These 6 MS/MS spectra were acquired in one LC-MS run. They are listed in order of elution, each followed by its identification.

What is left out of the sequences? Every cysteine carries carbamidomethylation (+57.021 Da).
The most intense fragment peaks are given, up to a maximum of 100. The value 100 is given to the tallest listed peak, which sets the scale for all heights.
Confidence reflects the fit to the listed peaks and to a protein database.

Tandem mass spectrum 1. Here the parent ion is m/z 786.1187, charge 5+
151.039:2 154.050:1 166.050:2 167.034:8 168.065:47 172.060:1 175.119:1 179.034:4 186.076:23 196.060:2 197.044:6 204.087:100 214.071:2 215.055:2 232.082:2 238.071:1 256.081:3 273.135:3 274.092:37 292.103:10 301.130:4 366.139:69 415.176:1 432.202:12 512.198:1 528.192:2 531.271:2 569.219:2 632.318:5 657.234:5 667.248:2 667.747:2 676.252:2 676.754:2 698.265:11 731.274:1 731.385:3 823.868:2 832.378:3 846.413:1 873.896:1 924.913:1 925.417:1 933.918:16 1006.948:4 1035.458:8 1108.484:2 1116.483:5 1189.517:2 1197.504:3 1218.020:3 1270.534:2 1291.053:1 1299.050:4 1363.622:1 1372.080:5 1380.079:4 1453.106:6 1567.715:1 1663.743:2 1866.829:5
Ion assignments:
168.07 HexNAc-2H2O oxonium
175.12 y1
186.08 HexNAc-H2O oxonium
204.09 HexNAc oxonium
273.14 a2
274.09 NeuAc-H2O oxonium
292.10 NeuAc oxonium
301.13 b2
366.14 HexHexNAc oxonium
415.18 y3-NH3
432.20 y3
512.20 HexHexNAcFuc oxonium
528.19 Hex2HexNAc oxonium
531.27 y4
632.32 y5
657.23 HexHexNAcNeuAc oxonium
731.39 y6
832.38 Y0^2
846.41 y7
933.92 Y1^2
1006.95 Y1+Fuc^2
1035.46 Y2^2
1108.48 Y2+Fuc^2
1116.48 Y3^2
1197.50 Y4^2
1363.62 y12
1663.74 Y0
1866.83 Y1
Best match: HYTN[+2262.8143]SSQDVTVPCR (probable)
Calculated mass: 3925.5563 Da

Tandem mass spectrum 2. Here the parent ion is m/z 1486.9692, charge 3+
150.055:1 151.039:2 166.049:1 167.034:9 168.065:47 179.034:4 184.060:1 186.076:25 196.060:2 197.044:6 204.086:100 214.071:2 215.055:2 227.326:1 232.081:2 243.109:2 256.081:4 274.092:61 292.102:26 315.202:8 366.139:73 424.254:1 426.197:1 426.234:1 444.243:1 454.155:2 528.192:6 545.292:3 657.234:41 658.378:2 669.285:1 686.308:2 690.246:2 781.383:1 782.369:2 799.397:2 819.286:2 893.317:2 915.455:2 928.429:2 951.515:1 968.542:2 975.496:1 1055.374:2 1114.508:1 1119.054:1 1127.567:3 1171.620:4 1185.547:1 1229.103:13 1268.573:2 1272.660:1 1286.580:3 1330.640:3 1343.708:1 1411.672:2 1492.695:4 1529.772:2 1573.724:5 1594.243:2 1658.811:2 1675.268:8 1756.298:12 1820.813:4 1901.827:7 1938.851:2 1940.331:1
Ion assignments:
168.07 HexNAc-2H2O oxonium
186.08 HexNAc-H2O oxonium
204.09 HexNAc oxonium
243.11 int(NQ)
274.09 NeuAc-H2O oxonium
292.10 NeuAc oxonium
315.20 y3
366.14 HexHexNAc oxonium
424.25 int(PVNL)
426.20 b5-H2O
426.23 y4-H2O
444.24 y4
528.19 Hex2HexNAc oxonium
545.29 y5
657.23 HexHexNAcNeuAc oxonium
658.38 y6
669.29 b7-NH3
686.31 b7
781.38 b8-H2O
782.37 b8-NH3
799.40 b8
928.43 b9
951.52 y9-NH3
968.54 y9
1114.51 b11
1127.57 Y0^2
1185.55 b12
1229.10 Y1^2
1268.57 b13-H2O
1286.58 b13
1330.64 Y2^2
1411.67 Y3^2
1492.70 Y4^2
1573.72 Y5^2
Best match: ADGTVNQIEGEATPVN[+2204.7724]LTEPAK (probable)
Calculated mass: 4457.8849 Da

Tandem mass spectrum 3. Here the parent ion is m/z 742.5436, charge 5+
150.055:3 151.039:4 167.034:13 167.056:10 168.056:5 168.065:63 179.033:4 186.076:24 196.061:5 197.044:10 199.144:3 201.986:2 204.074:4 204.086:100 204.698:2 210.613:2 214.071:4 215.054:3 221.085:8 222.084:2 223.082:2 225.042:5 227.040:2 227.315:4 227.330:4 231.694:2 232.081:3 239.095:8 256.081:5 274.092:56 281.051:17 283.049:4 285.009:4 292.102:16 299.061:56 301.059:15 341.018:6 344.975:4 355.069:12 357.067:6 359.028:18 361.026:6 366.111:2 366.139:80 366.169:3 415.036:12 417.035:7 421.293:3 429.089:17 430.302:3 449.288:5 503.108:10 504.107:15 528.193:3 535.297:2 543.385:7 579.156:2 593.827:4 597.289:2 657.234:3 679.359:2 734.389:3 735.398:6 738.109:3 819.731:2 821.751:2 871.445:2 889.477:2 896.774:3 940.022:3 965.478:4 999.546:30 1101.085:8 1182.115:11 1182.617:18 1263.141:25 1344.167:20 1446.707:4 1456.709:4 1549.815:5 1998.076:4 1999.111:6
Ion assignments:
168.07 HexNAc-2H2O oxonium
186.08 HexNAc-H2O oxonium
199.14 b2
204.09 HexNAc oxonium
274.09 NeuAc-H2O oxonium
292.10 NeuAc oxonium
366.14 HexHexNAc oxonium
421.29 a4
430.30 y4
449.29 b4
528.19 Hex2HexNAc oxonium
543.39 y5
657.23 HexHexNAcNeuAc oxonium
734.39 Y2^3
999.55 Y1^2
1101.09 Y2^2
1182.12 Y3^2
1182.62 Y3^2 isotope
1263.14 Y4^2
1344.17 Y5^2
1998.08 Y1
Best match: VVLHPN[+1913.6770]YSQVDIGLIK (probable)
Calculated mass: 3707.6810 Da

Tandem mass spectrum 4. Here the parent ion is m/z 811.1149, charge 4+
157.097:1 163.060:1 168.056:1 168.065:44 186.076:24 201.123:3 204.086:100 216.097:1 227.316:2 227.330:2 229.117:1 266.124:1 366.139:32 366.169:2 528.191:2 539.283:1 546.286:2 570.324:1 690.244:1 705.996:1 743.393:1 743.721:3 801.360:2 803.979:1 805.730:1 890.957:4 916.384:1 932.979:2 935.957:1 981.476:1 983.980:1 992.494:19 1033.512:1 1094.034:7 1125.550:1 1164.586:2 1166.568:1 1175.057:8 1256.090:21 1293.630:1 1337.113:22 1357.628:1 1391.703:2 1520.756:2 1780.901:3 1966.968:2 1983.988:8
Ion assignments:
168.07 HexNAc-2H2O oxonium
186.08 HexNAc-H2O oxonium
201.12 a2
204.09 HexNAc oxonium
216.10 int(QS)
229.12 b2
266.12 int(HQ)
366.14 HexHexNAc oxonium
528.19 Hex2HexNAc oxonium
539.28 b5-H2O
801.36 b7
890.96 Y0^2
992.49 Y1^2
1094.03 Y2^2
1164.59 b10
1175.06 Y3^2
1256.09 Y4^2
1337.11 Y5^2
1391.70 b12
1520.76 b13
1780.90 Y0
1983.99 Y1
Best match: DLQSLEDILHQVEN[+1460.5288]K (probable)
Calculated mass: 3240.4291 Da

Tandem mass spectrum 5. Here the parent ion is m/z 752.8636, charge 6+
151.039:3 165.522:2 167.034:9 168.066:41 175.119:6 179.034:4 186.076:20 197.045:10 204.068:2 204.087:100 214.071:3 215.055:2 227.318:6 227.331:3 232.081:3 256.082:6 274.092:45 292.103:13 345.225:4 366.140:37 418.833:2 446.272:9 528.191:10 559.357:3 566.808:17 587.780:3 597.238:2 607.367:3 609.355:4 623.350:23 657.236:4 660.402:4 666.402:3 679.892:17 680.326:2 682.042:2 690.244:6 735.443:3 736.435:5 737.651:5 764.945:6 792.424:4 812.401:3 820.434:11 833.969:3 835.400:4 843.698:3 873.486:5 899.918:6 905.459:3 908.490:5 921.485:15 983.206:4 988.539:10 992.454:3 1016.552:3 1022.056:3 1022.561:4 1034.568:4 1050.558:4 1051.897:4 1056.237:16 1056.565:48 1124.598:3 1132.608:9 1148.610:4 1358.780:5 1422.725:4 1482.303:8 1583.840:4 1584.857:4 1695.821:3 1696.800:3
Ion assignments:
168.07 HexNAc-2H2O oxonium
175.12 y1
186.08 HexNAc-H2O oxonium
204.09 HexNAc oxonium
274.09 NeuAc-H2O oxonium
292.10 NeuAc oxonium
345.23 y3
366.14 HexHexNAc oxonium
446.27 y4
528.19 Hex2HexNAc oxonium
559.36 y5
566.81 b10^2
607.37 b5
623.35 b11^2
657.24 HexHexNAcNeuAc oxonium
660.40 y6
679.89 b12^2
736.44 b13^2
764.95 b14^2
792.42 Y1^4
820.43 y7
908.49 b17^2
921.49 y8
988.54 Y0^3
1016.55 y9-H2O
1022.06 b19^2
1022.56 b19^2 isotope
1034.57 y9
1056.24 Y1^3
1056.57 Y1^3 isotope
1132.61 b10
1148.61 y10
1358.78 b12
1482.30 Y0^2
1583.84 Y1^2
Best match: LSLHRPALEDLLLGSEAN[+1548.5448]LTCTLTGLR (probable)
Calculated mass: 4511.1358 Da

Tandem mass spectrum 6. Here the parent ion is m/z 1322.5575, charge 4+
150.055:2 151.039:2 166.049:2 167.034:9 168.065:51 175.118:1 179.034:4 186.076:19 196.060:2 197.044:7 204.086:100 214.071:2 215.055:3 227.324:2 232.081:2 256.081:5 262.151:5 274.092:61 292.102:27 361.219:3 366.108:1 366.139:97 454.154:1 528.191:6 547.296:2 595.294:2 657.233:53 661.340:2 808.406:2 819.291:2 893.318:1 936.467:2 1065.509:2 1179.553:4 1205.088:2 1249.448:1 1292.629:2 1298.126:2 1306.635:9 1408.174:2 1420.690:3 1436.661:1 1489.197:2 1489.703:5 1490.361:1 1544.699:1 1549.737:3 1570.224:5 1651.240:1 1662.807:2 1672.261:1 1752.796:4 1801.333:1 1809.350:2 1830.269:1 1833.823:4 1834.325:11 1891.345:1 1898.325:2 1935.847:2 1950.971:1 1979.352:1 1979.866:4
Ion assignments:
168.07 HexNAc-2H2O oxonium
175.12 y1
186.08 HexNAc-H2O oxonium
204.09 HexNAc oxonium
262.15 y2
274.09 NeuAc-H2O oxonium
292.10 NeuAc oxonium
361.22 y3
366.14 HexHexNAc oxonium
528.19 Hex2HexNAc oxonium
547.30 y4
657.23 HexHexNAcNeuAc oxonium
661.34 y5
808.41 y6
936.47 y7
1065.51 y8
1179.55 y9
1205.09 Y0^2
1292.63 y10
1306.64 Y1^2
1408.17 Y2^2
1420.69 y11
1489.20 Y3^2
1489.70 Y3^2 isotope
1549.74 y12
1570.22 Y4^2
1651.24 Y5^2
1662.81 y13
Best match: MLNTSSLLEQLNEQFNWVSR plus an N-glycan near 2878 Da; its composition is open (probable)

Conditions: Tissue samples come in paired C and N pieces from nine donors (G2–G10), possibly cancer and adjacent normal tissue. Plasma and RB samples were processed in triplicate with additional pretreatment variants (SMSC, RPR). Experimental condition: material: plasma. Digest: trypsin. The technique used to fragment the peptides was HCD.